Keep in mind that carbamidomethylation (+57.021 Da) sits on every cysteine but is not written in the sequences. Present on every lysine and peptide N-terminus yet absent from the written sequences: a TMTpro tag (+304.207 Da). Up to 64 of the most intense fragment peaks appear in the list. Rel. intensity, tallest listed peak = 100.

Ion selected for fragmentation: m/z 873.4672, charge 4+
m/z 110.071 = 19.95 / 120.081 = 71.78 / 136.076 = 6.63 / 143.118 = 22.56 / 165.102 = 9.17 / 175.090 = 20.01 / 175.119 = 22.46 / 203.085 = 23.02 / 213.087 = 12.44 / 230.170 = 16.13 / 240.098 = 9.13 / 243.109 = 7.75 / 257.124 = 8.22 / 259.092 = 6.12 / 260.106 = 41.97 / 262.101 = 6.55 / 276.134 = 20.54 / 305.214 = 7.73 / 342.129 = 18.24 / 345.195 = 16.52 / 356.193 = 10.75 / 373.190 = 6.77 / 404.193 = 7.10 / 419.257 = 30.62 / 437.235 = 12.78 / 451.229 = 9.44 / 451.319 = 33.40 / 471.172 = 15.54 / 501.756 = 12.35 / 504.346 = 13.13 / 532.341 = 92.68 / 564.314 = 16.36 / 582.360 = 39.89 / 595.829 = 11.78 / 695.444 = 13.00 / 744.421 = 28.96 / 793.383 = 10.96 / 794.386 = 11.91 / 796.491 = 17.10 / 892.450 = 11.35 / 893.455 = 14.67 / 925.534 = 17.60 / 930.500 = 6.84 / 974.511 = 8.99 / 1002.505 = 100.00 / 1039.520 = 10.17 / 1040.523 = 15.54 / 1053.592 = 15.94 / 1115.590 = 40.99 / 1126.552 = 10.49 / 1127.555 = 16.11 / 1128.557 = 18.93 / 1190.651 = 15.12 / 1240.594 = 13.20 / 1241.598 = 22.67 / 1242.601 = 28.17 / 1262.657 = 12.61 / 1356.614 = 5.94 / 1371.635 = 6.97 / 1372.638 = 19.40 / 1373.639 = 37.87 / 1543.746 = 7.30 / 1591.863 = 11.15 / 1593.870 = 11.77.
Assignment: NLPDEEIFQQLNQLNSLHQETIMK [very strong, 99%]
Theoretical neutral mass: 3489.8423 Da | Precursor mass error: -0.7 ppm | Intensity explained: 57% | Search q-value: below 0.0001 | Protein match: COMM domain-containing protein 8 (COMMD8, Q9NX08) | Protein positions: 69-92 | Organism: Homo sapiens | Order taken from the database: P3-D4, Q9-L11, N12-L17
Peak identities:
imm. H: 110.071
imm. F: 120.081
internal-PD: 213.087
internal-NQ: 243.109
internal-QQ: 257.124
internal-EE: 259.092
internal-FQ: 276.134
whole tag: 305.214
internal-PDE: 342.129
internal-QLN: 356.193
internal-FQQ: 404.193
b1: 419.257
y1: 451.319
internal-PDEE: 471.172
a2: 504.346
b2: 532.341
y2: 582.360
y7++: 595.829
y3: 695.444
b4: 744.421
y4: 796.491
y5: 925.534
y13++: 930.500
a6: 974.511
b6: 1002.505
y6: 1053.592
b7: 1115.590
y7: 1190.651
b8: 1262.657

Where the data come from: Sample source (organism): Homo sapiens. The digestion used trypsin. Spectra were recorded on Orbitrap Exploris 480 using HCD fragmentation.